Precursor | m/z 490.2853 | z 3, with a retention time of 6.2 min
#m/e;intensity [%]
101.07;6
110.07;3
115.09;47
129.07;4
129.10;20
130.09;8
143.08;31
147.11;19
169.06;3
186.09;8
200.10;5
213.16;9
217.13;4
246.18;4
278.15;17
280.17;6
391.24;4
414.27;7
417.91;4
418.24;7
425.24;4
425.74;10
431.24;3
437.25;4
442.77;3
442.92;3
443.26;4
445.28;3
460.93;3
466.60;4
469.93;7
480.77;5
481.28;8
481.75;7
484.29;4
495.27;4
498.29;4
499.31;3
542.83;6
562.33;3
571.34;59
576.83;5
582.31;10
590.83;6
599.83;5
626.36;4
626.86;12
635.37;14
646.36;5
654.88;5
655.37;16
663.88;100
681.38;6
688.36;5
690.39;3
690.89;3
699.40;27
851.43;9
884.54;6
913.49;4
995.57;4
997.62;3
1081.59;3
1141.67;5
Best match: AAGQGSIGKREPAVK - 99%
Modified residues: none
Chemical formula: C62H109N21O20
Monoisotopic mass: 1467.8158 Da
Precursor error: +12.4 ppm
Matched intensity: 67%
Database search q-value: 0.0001
Protein's organism: Acididesulfobacillus acetoxydans
Neutral mass: 1467.834 Da
Marked peaks: imm Q = 101.07, a2 = 115.09, internal-AG = 129.07, y1-H2O = 129.10, y1-NH3 = 130.09, b2 = 143.08, y1 = 147.11, internal-GQ = 186.09, b3 = 200.10, y2 = 246.18, y4 = 414.27, y8²⁺ = 442.77, y13³⁺ = 442.92, y14³⁺ = 466.60, p-H2O³⁺ = 484.29, y9²⁺ = 499.31, y10²⁺ = 542.83, y11-H2O²⁺ = 562.33, y11²⁺ = 571.34, y12-H2O²⁺ = 626.36, y12-NH3²⁺ = 626.86, y12²⁺ = 635.37, y13-H2O²⁺ = 654.88, y13-NH3²⁺ = 655.37, y13²⁺ = 663.88, y14-H2O²⁺ = 690.39, y14-NH3²⁺ = 690.89, y8 = 884.54, y9 = 997.62, y11 = 1141.67

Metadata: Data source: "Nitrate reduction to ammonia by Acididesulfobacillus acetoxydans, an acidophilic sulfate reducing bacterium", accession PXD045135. Sample origin: Acididesulfobacillus acetoxydans. Enzyme: trypsin. The instrument was Orbitrap Exploris 480, and the fragmentation method was HCD.